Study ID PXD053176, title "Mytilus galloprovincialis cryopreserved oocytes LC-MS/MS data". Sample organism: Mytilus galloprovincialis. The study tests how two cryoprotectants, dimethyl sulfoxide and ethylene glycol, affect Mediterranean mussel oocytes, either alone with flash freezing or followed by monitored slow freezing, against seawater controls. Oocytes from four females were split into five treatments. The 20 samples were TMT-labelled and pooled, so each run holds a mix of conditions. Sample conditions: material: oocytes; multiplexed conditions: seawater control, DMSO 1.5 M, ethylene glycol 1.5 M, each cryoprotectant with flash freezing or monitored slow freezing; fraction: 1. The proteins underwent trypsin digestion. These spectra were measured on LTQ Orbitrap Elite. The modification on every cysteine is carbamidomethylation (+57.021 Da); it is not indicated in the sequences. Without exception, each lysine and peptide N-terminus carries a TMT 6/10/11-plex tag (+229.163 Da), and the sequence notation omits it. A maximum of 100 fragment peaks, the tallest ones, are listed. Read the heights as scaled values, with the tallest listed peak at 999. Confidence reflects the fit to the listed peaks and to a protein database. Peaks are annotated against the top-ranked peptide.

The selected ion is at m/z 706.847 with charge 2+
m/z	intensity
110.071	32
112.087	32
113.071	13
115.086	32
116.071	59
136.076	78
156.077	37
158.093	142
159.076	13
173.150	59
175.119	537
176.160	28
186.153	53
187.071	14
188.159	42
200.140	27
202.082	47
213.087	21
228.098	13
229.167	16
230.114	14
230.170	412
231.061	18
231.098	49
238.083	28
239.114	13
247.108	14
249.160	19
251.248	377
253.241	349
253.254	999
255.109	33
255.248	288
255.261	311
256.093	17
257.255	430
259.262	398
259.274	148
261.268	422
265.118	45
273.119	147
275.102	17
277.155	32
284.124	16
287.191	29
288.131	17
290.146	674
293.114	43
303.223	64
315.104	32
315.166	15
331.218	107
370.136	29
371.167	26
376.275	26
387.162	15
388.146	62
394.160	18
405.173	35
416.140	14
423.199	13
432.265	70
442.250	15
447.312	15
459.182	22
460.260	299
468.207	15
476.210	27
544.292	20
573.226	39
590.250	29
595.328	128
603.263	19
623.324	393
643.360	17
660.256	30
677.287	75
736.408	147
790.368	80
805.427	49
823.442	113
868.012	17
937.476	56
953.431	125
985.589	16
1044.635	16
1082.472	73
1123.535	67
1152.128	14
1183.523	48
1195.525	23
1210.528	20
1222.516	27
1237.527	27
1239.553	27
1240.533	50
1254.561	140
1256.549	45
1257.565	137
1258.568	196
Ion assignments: {"290.146": "y2", "175.119": "y1", "230.170": "whole tag", "623.324": "b3", "460.260": "b2", "736.408": "b4", "273.119": "y2-17", "158.093": "y1-17", "595.328": "a3", "953.431": "y8", "823.442": "b5", "331.218": "b1", "790.368": "y7", "136.076": "Imm-Y", "677.287": "y6", "1082.472": "y9", "432.265": "a2", "303.223": "a1", "388.146": "y3-17", "937.476": "b6", "805.427": "b5-18", "573.226": "y5-17", "405.173": "y3", "112.087": "Imm-R-17", "660.256": "y6-17", "590.250": "y5", "476.210": "y4", "459.182": "y4-17", "442.250": "b2-18", "387.162": "y3-18", "315.166": "LSN internal", "416.140": "NADD internal"}
Best match: TEYLSNADDR
Est. probability: 0.99
Modified residues: only the fixed ones | Calculated monoisotopic mass: 1411.6782 Da | Protein match: Dynein heavy chain 1, cytosolic (MGAL_10B028898, A0A8B6BRE7) | Precursor neutral mass: 1411.679 Da | Order taken from the database: none